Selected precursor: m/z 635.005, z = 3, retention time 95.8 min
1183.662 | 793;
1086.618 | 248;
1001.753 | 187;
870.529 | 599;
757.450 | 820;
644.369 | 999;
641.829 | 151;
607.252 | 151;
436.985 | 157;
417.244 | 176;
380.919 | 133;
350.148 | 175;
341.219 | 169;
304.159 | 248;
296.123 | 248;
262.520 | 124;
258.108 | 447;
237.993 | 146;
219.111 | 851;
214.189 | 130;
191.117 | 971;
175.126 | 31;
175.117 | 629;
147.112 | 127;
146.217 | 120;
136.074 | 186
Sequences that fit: {"AFMAADLPSELINLLER": "confident"}
Modifications: none
Formula: C85H139N21O26S
Monoisotopic mass: 1901.9921 Da
Matched intensity: 79%
Protein match: Clathrin heavy chain (CHC, B7G4Y3)
Location: 990-1006
Species: Phaeodactylum tricornutum
Precursor neutral mass: 1901.993 Da
Stretches of unproven order: A1-F2, A4-D6, S9-E10, N13-L14
Assigned peaks: y5 = 644.369; a2 = 191.117; b2 = 219.111; y6 = 757.450; y10 = 1183.662; y1 = 175.117; y7 = 870.529; int(AAD) = 258.108; y9 = 1086.618; y2 = 304.159; y3 = 417.244; b3 = 350.148; b6 = 607.252

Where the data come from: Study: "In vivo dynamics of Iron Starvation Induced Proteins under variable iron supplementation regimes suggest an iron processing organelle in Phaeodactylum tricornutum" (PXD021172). Sample organism: Phaeodactylum tricornutum. Sample details: material: cells. The digest was prepared with trypsin. For these measurements the instrument was Q Exactive Plus.